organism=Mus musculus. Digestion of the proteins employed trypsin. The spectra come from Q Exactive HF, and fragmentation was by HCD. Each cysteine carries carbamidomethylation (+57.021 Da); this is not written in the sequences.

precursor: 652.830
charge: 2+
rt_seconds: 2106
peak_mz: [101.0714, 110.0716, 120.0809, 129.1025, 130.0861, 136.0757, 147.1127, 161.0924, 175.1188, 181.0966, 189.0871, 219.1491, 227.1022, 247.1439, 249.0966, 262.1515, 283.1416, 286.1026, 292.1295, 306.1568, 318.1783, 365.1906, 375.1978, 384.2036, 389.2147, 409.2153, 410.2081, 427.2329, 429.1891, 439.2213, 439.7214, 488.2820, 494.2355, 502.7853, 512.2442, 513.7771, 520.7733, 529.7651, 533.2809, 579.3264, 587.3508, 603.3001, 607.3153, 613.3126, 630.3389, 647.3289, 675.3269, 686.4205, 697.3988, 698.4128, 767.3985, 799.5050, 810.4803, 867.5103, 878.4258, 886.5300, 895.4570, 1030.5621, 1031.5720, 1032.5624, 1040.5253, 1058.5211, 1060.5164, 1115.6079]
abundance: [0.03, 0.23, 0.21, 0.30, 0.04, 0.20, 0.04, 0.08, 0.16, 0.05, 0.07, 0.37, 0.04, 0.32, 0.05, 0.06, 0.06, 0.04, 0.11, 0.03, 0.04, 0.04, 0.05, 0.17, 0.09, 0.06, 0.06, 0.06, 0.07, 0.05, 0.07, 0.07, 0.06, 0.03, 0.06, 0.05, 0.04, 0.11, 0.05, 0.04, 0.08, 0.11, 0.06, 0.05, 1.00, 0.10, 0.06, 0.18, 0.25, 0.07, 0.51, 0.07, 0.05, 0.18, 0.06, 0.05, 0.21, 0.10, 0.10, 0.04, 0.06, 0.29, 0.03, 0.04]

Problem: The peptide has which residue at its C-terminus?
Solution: Arginine, written R.

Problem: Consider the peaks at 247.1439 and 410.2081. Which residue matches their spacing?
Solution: The interval measures 163.0642 and matches tyrosine (Y), residue mass 163.0633.

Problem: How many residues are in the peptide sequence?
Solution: It contains 10 residues.

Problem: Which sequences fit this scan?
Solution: VFYQHPNLMR - 99%

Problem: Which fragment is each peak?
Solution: y1 +R (175.1188); y2 +M (306.1568); y4 +NL (533.2809); y5 +P (630.3389); y6 +H (767.3985); y6²⁺ (384.2036); y7 +Q (895.4570); y8 +Y (1058.5211); y8²⁺ (529.7651); y9²⁺ +F (603.3001); b2 +VF (247.1439); b3 +Y (410.2081); b5 +QH (675.3269); y5-NH3 (613.3126); y7-NH3 (878.4258); y7-NH3²⁺ (439.7214); a2 (219.1491); a5 (647.3289); internal-YQ (292.1295); internal-YQH (429.1891); Q immonium (101.0714); H immonium (110.0716); F immonium (120.0809); Y immonium (136.0757)
Probably co-isolated: TSDNSIVVVAGNK [z=2] - y1 (147.1127); b2 (189.0871); y3 (318.1783); y4 (389.2147); y5 (488.2820); y6 (587.3508); y7 (686.4205); y8 (799.5050); y9 (886.5300); y11 (1115.6079)